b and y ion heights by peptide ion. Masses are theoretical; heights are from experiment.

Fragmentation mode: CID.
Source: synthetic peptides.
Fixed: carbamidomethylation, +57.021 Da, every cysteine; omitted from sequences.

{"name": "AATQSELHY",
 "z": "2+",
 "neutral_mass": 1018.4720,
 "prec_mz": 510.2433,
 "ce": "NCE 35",
 "MZ": [877.405, 838.405, 776.357, 701.346, 648.299, 588.262, 561.267, 474.725, 459.220, 439.206, 432.224, 419.706, 319.140, 244.129, 182.081],
 "height": [18, 15, 12, 3, 36, 3, 9, 6, 3, 100, 12, 12, 6, 6, 6],
 "assignment": ["y7", "b8", "y6", "b7", "y5", "b6", "y4", "y8++", "b5", "y7++", "y3", "b8++", "y2", "b3", "y1"]}

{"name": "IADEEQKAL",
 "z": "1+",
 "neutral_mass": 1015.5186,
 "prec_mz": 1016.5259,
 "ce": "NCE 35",
 "MZ": [903.442, 885.431, 832.405, 814.394, 717.378, 686.299, 588.335, 558.241, 459.293, 429.198, 331.234],
 "height": [3, 100, 6, 35, 10, 24, 2, 4, 5, 2, 2],
 "assignment": ["y8", "b8", "y7", "b7", "y6", "b6", "y5", "b5", "y4", "b4", "y3"]}

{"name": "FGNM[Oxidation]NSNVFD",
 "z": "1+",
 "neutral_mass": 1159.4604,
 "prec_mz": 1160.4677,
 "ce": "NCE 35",
 "MZ": [1027.430, 1013.399, 956.378, 880.362, 842.335, 781.293, 695.299, 667.250, 581.257, 580.218, 466.175],
 "height": [81, 5, 11, 100, 6, 22, 2, 6, 1, 7, 4],
 "assignment": ["b9", "y9", "y8", "b8", "y7", "b7", "y6", "b6", "y5", "b5", "b4"]}

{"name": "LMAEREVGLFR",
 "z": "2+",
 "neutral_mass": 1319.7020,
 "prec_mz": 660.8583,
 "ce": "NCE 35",
 "MZ": [1146.598, 1076.585, 1005.548, 999.529, 886.445, 876.505, 829.424, 730.355, 720.404, 604.316, 601.313, 591.361, 573.802, 538.796, 503.277, 500.268, 492.293, 445.212, 443.726, 438.756, 435.271, 415.215, 322.187, 316.169, 301.160, 245.132],
 "height": [48, 1, 11, 48, 15, 14, 23, 34, 33, 17, 20, 55, 7, 14, 7, 5, 27, 7, 8, 100, 6, 1, 10, 3, 2, 9],
 "assignment": ["b10", "y9", "y8", "b9", "b8", "y7", "b7", "b6", "y6", "y10++", "b5", "y5", "b10++", "y9++", "y8++", "b9++", "y4", "b4", "b8++", "y7++", "y3", "b7++", "y2", "b3", "b5++", "b2"]}

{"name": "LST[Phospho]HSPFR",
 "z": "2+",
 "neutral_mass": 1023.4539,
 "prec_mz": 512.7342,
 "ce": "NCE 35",
 "MZ": [911.377, 850.349, 824.345, 703.281, 643.331, 606.228, 519.196, 506.272, 456.192, 425.678, 419.240, 412.676, 382.137, 322.187, 260.102, 201.123, 175.119],
 "height": [4, 15, 10, 5, 62, 21, 4, 95, 58, 4, 100, 77, 16, 75, 2, 9, 25],
 "assignment": ["y7", "b7", "y6", "b6", "y5", "b5", "b4", "y4", "y7++", "b7++", "y3", "y6++", "b3", "y2", "b4++", "b2", "y1"]}

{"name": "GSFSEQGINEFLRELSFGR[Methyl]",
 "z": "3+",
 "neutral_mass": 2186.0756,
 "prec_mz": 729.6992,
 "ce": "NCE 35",
 "MZ": [1309.606, 1196.522, 1049.453, 1022.018, 999.981, 991.568, 971.471, 948.484, 920.411, 904.968, 897.936, 854.420, 840.447, 806.368, 797.878, 776.418, 747.907, 722.383, 693.284, 691.365, 636.262, 634.343, 593.341, 569.822, 508.204, 496.288, 480.257, 439.746, 393.224, 379.161, 246.156],
 "height": [2, 1, 2, 9, 2, 2, 3, 94, 2, 43, 9, 27, 100, 8, 13, 71, 18, 5, 7, 49, 14, 11, 11, 12, 8, 11, 27, 13, 12, 4, 1],
 "assignment": ["b12", "b11", "b10", "y17++", "b18++", "y8", "b17++", "y16++", "b9", "y15++", "b16++", "b15++", "y14++", "b8", "b14++", "y13++", "y12++", "y6", "b7", "y11++", "b6", "y10++", "y5", "y9++", "b5", "y8++", "y4", "y7++", "y3", "b4", "y2"]}